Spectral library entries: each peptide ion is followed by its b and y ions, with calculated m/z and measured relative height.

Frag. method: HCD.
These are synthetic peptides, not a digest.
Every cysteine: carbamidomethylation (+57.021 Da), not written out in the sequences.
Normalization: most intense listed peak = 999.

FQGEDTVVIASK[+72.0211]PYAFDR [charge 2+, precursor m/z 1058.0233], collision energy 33
175.119	246	y1
276.134	223	b2
290.146	49	y2
333.156	101	b3
437.214	38	y3
462.198	48	b4
508.251	57	y4
577.225	80	b5
671.315	37	y5
678.273	32	b6
719.390	14	y12++
768.367	660	y6
777.341	74	b7
876.410	40	b8
968.484	162	y7
1055.516	502	y8
1126.553	999	y9
1239.637	959	y10
1338.705	987	y11
1437.774	272	y12
1538.821	132	y13
1653.848	170	y14
1782.891	29	y15
1839.912	157	y16
1967.971	11	y17

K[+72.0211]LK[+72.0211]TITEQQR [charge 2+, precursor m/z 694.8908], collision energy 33
175.119	943	y1
303.178	92	y2
314.207	218	b2
431.236	90	y3
514.324	999	b3
560.279	115	y4
661.326	271	y5
774.410	255	y6
875.458	685	y7
1075.574	727	y8
1188.658	189	y9

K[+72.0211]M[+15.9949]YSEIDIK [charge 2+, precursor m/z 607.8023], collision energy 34
147.113	999	y1
260.197	958	y2
348.159	393	b2
375.224	226	y3
488.308	135	y4
511.222	127	b3
598.254	152	b4
617.350	79	y5
704.383	205	y6
727.297	247	b5
840.381	69	b6
867.446	835	y7
955.408	114	b7
1014.481	117	y8

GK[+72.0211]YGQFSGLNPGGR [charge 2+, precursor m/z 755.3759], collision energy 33
175.119	111	y1
232.140	42	y2
258.145	912	b2
289.162	66	y3
386.215	823	y4
421.208	219	b3
449.209	27	b8++
478.230	42	b4
500.258	310	y5
606.288	30	b5
613.342	71	y6
670.363	367	y7
753.357	46	b6
757.395	811	y8
904.464	907	y9
1032.522	253	y10
1089.544	999	y11
1124.537	21	b10
1252.607	848	y12

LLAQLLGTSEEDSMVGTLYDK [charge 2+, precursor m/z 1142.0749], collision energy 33
147.113	118	y1
227.175	962	b2
262.140	251	y2
298.213	314	b3
425.203	435	y3
426.271	859	b4
538.287	310	y4
539.355	417	b5
639.335	179	y5
652.439	110	b6
696.356	999	y6
795.425	456	y7
926.465	137	y8
1013.497	378	y9
1128.524	157	y10
1257.567	179	y11
1386.609	139	y12
1473.641	299	y13
1574.689	145	y14
1631.710	652	y15
1744.795	273	y16
1857.879	69	y17

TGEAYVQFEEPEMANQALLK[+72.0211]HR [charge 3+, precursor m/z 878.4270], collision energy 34
159.076	450	b2
175.119	794	y1
288.119	460	b3
312.178	390	y2
359.156	453	b4
512.294	428	y3
522.219	224	b5
621.288	120	b6
625.378	405	y4
627.343	71	y10++
738.462	354	y5
740.390	349	y12++
809.499	483	y6
937.558	169	y7
942.967	77	y15++
1051.601	395	y8
1056.531	90	y17++
1122.638	501	y9
1253.678	246	y10
1382.721	82	y11
1479.774	999	y12
1608.816	135	y13
1737.859	141	y14

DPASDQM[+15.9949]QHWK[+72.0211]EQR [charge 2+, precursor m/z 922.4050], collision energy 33
175.119	680	y1
213.087	328	b2
284.124	316	b3
303.178	691	y2
371.156	338	b4
432.220	444	y3
486.183	90	b5
614.242	164	b6
632.336	627	y4
679.817	97	y9++
737.331	78	y10++
761.277	87	b7
780.847	272	y11++
816.365	74	y12++
818.416	924	y5
864.892	999	y13++
955.474	981	y6
1026.395	121	b9
1083.533	562	y7
1230.568	109	y8
1358.627	93	y9
1473.654	122	y10
1631.723	102	y12

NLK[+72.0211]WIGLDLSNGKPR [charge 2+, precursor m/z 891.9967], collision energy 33
175.119	145	y1
228.134	107	b2
272.172	153	y2
400.267	27	y3
428.250	999	b3
457.288	725	y4
500.283	77	y9++
614.330	210	b4
727.414	81	b5
784.435	33	b6
897.519	12	b7

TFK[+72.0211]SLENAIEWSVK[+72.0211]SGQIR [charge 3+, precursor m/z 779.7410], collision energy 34
175.119	999	y1
225.123	96	b3++
249.123	68	b2
288.203	384	y2
325.181	243	b5++
473.283	121	y4
536.271	169	b4
560.315	95	y5
760.431	241	y6
859.500	103	y7
946.532	108	y8
963.478	94	b8
1132.611	95	y9
1261.654	84	y10

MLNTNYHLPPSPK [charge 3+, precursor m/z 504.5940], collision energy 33
147.113	104	y1
244.166	331	y2
245.132	97	b2
263.155	16	y5++
331.198	61	y3
359.175	14	b3
388.227	31	y7++
428.250	96	y4
469.758	27	y8++
525.303	999	y5
526.780	36	y9++
577.304	83	y10++
591.292	29	b10++
634.325	163	y11++
638.387	154	y6
690.867	80	y12++
775.446	116	y7
938.509	77	y8
1052.552	60	y9
1153.600	50	y10

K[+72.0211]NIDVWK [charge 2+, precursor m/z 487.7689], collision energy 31
147.113	933	y1
272.142	8	b4++
315.166	784	b2
321.676	7	b5++
333.192	999	y2
428.250	282	b3
432.261	324	y3
543.277	307	b4
547.287	545	y4
642.346	189	b5
660.372	697	y5
774.414	690	y6
828.425	39	b6

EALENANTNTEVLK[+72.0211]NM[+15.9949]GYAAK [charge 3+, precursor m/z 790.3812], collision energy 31
147.113	772	y1
201.087	805	b2
218.150	706	y2
289.187	780	y3
314.171	217	b3
385.679	108	y7++
452.250	199	y4
509.272	510	y5
542.279	285	y9++
557.257	71	b5
628.294	112	b6
656.307	258	y6
742.337	77	b7
770.350	999	y7
800.397	68	b14++
843.384	64	b8
957.427	147	b9
959.447	79	b17++
970.466	741	y8
1058.475	35	b10
1076.497	19	b19++
1083.550	819	y9
1085.028	19	y19++
1120.547	60	y20++
1182.619	361	y10
1187.517	129	b11
1286.586	102	b12
1311.661	68	y11
1399.670	41	b13
1412.709	34	y12
1627.800	39	y14

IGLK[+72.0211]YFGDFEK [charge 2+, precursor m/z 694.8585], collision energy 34
147.113	674	y1
171.113	331	b2
276.155	110	y2
284.197	158	b3
423.224	325	y3
484.313	82	b4
553.264	55	y8++
595.272	414	y5
638.316	72	y10++
742.341	594	y6
905.404	999	y7
1105.520	387	y8
1218.604	90	y9
1275.626	335	y10